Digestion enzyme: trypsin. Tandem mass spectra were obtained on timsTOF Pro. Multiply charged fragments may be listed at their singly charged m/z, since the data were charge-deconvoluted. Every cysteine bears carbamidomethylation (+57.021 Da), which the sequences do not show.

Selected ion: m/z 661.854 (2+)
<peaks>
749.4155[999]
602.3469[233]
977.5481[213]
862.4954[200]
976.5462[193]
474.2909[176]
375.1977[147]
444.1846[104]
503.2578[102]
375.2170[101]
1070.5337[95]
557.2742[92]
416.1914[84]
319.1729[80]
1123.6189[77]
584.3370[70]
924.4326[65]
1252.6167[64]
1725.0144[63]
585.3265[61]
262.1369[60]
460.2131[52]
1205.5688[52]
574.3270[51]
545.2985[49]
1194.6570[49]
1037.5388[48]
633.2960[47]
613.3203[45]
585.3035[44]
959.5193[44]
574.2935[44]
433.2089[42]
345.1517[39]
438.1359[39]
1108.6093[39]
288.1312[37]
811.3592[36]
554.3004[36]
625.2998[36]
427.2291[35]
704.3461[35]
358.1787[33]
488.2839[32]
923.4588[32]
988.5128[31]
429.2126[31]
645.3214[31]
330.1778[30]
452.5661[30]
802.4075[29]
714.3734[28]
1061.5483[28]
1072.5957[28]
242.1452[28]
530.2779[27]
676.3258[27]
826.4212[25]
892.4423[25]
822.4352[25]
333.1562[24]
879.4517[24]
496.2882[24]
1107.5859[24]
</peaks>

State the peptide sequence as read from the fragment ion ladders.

Precursor: m/z 661.854; charge: 2+; neutral mass: 1321.693 Da.

Beginning at water plus a proton (19.018), read the y ions from the C-terminus:
y2 262.1369: +243.1191 = a gap, perhaps D + K, or G + W, or R + S
y3 375.2170: +113.0801 = L/I
y4 474.2909: +99.0739 = V
y5 602.3469: +128.0560 = Q
y6 749.4155: +147.0686 = F
y7 862.4954: +113.0799 = L/I
y8 976.5462: +114.0508 = N
y9 1123.6189: +147.0727 = F
y10 1194.6570: +71.0381 = A
From: last y ion; to: whole peptide (MH+); difference: 128.04 = a gap, perhaps Q, or A + G

Combined: (128.04 Da)AFNLFQVL(243.1191 Da). These steps give only the mass of each gap. Leu and Ile weigh the same, so both are written L.

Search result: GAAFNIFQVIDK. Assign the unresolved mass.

GA accounts for the 128.04 gap (calc. 128.059).
DK accounts for the 243.1191 gap (calc. 243.122).
Its calculated mass is 1321.703 Da, and the precursor gives 1321.693.

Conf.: 99%
Fragment assignments: {"262.14": "y2", "333.16": "int(AFN)", "375.20": "int(FNI)", "375.22": "y3", "444.18": "b5-NH3", "474.29": "y4", "488.28": "int(IFQV)", "503.26": "int(NIFQ)", "557.27": "b6-NH3", "574.29": "b6", "584.34": "y5-H2O", "585.33": "y5-NH3", "602.35": "y5", "704.35": "b7-NH3", "749.42": "y6", "862.50": "y7", "959.52": "y8-NH3", "976.55": "y8", "977.55": "y8+i", "1123.62": "y9", "1194.66": "y10"}